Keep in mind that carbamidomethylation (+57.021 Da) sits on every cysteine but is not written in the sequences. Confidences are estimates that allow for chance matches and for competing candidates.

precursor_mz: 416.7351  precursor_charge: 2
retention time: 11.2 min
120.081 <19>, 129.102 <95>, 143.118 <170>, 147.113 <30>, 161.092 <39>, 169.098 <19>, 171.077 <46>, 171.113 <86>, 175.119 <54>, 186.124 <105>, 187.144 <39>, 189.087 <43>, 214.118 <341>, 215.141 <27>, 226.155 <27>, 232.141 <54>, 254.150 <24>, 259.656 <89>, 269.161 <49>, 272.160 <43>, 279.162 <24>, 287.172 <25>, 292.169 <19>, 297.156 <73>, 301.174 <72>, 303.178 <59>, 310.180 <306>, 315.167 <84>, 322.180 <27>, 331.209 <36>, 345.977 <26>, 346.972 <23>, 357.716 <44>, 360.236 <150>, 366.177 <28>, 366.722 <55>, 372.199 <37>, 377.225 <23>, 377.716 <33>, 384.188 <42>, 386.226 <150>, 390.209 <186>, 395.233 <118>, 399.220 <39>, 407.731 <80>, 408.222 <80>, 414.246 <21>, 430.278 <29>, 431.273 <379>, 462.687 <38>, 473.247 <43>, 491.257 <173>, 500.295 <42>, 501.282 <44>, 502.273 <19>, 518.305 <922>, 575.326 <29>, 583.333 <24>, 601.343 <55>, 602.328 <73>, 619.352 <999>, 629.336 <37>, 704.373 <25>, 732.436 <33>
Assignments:
147.113  y1
360.236  y3
431.273  y4
518.305  y5
259.656  y5++
619.352  y6
310.180  y6++
732.436  y7
366.722  y7++
214.118  b2
315.167  b3
129.102  y1-H2O
414.246  y4-NH3
500.295  y5-H2O
501.282  y5-NH3
601.343  y6-H2O
602.328  y6-NH3
301.174  y6-H2O++
357.716  y7-H2O++
297.156  b3-H2O
384.188  b4-H2O
186.124  a2
287.172  a3
407.731  parent-H2O++
408.222  parent-NH3++
161.092  int. TS-CO
171.077  int. TS-H2O
187.144  int. LT-CO
189.087  int. TS
215.141  int. LT
372.199  int. SAGR
Likeliest peptide: (+43.01)-GLTSAGRK, probability 90%
Modified residues: carbamylation on the N-terminus; Chemical formula: C33H61N13O12; Theoretical neutral mass: 831.4563 Da; Precursor mass error: -0.7 ppm; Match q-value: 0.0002; Measured neutral mass: 831.456 Da

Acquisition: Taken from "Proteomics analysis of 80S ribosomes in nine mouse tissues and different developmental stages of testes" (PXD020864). Taxon: Mus musculus. For digestion, trypsin was used. Instrument = Orbitrap Fusion Lumos; fragmentation = HCD.